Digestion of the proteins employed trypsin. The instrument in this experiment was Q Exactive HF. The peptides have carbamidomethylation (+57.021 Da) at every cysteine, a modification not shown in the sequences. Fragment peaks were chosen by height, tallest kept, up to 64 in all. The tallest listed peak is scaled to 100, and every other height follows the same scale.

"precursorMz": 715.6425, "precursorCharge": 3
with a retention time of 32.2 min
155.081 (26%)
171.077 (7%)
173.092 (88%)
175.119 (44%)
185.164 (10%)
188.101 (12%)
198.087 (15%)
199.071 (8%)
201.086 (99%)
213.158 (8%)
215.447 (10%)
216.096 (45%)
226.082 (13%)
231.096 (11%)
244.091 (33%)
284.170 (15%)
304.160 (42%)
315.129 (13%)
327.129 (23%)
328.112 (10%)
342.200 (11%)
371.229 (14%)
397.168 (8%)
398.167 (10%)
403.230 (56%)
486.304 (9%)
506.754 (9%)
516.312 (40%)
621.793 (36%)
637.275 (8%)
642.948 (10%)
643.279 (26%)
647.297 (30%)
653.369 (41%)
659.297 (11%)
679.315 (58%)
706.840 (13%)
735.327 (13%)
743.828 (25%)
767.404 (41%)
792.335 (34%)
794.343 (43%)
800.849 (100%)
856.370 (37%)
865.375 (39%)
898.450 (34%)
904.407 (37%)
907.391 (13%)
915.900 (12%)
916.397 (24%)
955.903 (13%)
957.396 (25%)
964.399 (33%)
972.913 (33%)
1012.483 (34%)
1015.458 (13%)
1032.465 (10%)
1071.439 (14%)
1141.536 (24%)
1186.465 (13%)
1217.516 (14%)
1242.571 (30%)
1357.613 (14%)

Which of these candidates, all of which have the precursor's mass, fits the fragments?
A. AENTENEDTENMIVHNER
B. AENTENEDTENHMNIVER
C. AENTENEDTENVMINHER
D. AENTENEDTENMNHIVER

AENTENEDTENMNHIVER, option D.

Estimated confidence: very strong
Explained peaks:
ion	m/z
a2	173.092
y1	175.119
internal IV-CO	185.164
internal NT-CO	188.101
internal NT-H2O	198.087
b2	201.086
internal IV	213.158
internal NT	216.096
internal EN-H2O	226.082
internal TE	231.096
internal EN	244.091
y2	304.160
b3	315.129
internal IVE	342.200
b4-H2O	398.167
y3	403.230
y8²⁺	506.754
y4	516.312
y10²⁺	621.793
y5	653.369
y11²⁺	679.315
y12-NH3²⁺	735.327
y12²⁺	743.828
y6	767.404
y13-NH3²⁺	792.335
y13²⁺	800.849
y14-H2O²⁺	856.370
y14²⁺	865.375
y7	898.450
y15-NH3²⁺	907.391
y15²⁺	915.900
y15²⁺ isotope	916.397
y16-NH3²⁺	964.399
y16²⁺	972.913
y8	1012.483
y9	1141.536
y10	1242.571
y11	1357.613
Probable second peptide in the scan: GSTDNYM(ox)DDIER, 2+, precursor 716.29. Ions: y5 647.297, y7 957.396, y8 1071.439, y9 1186.465